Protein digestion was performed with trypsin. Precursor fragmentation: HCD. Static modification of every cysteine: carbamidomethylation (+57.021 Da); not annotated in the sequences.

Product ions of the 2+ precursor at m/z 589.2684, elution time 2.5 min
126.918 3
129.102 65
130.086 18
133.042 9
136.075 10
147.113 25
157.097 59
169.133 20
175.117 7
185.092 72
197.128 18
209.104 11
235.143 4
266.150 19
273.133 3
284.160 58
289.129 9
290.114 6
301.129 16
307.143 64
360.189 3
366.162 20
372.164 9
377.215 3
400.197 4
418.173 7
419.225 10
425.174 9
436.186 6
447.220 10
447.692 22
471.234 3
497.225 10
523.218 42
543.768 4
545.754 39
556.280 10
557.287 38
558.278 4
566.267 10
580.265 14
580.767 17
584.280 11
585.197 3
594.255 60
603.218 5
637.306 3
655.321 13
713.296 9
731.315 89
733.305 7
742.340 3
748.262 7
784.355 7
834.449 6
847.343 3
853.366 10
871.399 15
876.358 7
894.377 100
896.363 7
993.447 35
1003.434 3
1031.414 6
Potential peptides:
  SPVYHASECK (99%)
PTMs: only the fixed ones | Monoisotopic mass: 1176.5234 Da | Mass error: -0.9 ppm | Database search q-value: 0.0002
Annotation:
126.918 3 none
129.102 65 y1-H2O
130.086 18 y1-NH3
133.042 9 Imm-C(cam)
136.075 10 Imm-Y
147.113 25 y1
157.097 59 a2
169.133 20 int. PV-CO
175.117 7 none
185.092 72 b2
197.128 18 int. PV
209.104 11 int. HA
235.143 4 none
266.150 19 b3-H2O
273.133 3 int. YH-CO
284.160 58 b3
289.129 9 none
290.114 6 y2-NH3
301.129 16 int. YH
307.143 64 y2
360.189 3 int. PVY
366.162 20 y6^2
372.164 9 int. YHA
377.215 3 none
400.197 4 int. VYH
418.173 7 y3-H2O
419.225 10 none
425.174 9 int. HASE
436.186 6 y3
447.220 10 b4
447.692 22 y7^2
471.234 3 int. VYHA
497.225 10 y8^2
523.218 42 y4
543.768 4 none
545.754 39 y9^2
556.280 10 none
557.287 38 none
558.278 4 none
566.267 10 b5-H2O
580.265 14 prec-H2O^2
580.767 17 prec-H2O^2+i
584.280 11 b5
585.197 3 none
594.255 60 y5
603.218 5 none
637.306 3 b6-H2O
655.321 13 b6
713.296 9 y6-H2O
731.315 89 y6
733.305 7 none
742.340 3 none
748.262 7 none
784.355 7 none
834.449 6 none
847.343 3 none
853.366 10 none
871.399 15 b8
876.358 7 none
894.377 100 y7
896.363 7 none
993.447 35 y8
1003.434 3 none
1031.414 6 none